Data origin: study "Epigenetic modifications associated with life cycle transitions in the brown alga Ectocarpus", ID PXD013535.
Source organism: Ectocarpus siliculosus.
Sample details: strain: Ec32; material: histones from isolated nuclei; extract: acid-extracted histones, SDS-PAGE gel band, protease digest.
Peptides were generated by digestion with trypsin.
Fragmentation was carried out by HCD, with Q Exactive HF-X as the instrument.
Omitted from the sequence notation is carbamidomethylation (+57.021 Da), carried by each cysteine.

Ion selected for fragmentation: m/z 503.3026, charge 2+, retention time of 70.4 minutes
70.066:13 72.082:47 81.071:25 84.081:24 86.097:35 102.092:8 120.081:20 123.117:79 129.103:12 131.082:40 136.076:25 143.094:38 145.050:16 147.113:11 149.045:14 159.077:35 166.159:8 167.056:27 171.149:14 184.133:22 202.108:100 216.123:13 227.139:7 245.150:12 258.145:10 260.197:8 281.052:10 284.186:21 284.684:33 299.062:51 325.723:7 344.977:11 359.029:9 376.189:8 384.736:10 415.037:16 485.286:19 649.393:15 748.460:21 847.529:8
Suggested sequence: SAVVEFLLK [confident]
PTMs: none
Formula: C48H80N10O13
Monoisotopic mass: 1004.5906 Da
Matched intensity: 33%
Bonds covered: 5 of 8
From protein: C2 domain-containing protein (Esi_0216_0022, D7FRL5)
Organism: Ectocarpus siliculosus
Assigned peaks: 72.082 (Imm-V); 84.081 (Imm-K-17); 86.097 (Imm-L/I); 120.081 (Imm-F); 129.103 (y1-18); 131.082 (a2); 147.113 (y1); 159.077 (b2); 258.145 (b3); 260.197 (y2); 376.189 (int(VEF)); 649.393 (y5); 748.460 (y6); 847.529 (y7)